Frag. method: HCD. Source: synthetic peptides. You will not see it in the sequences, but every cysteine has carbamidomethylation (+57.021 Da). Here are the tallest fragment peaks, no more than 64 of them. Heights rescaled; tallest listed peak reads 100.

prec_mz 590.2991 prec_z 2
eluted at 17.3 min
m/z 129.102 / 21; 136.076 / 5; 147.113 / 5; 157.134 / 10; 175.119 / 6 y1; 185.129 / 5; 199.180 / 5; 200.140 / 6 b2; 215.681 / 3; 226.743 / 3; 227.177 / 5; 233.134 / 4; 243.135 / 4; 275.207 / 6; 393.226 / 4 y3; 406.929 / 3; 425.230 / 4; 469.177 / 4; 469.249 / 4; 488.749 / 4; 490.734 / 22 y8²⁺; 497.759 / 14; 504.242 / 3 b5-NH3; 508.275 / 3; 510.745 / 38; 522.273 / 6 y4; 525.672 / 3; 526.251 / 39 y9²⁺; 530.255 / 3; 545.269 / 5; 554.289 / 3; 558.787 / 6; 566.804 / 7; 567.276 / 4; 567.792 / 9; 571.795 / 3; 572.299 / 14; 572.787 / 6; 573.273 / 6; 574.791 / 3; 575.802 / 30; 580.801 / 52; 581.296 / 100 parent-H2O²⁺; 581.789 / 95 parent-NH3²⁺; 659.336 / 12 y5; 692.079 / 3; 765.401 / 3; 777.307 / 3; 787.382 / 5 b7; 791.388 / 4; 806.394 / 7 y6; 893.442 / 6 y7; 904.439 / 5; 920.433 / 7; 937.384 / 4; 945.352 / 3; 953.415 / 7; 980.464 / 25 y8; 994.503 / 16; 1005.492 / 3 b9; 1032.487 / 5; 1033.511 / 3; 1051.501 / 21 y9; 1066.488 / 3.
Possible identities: {"KASSFHEFAR": 0.99}
Mods: none; Calculated mass: 1178.5833 Da; Precursor error: +0.3 ppm; Intensity explained: 49%; Backbone bonds with an ion: 8 of 9; Measured neutral mass: 1178.584 Da; Stretches of unproven order: F8-A9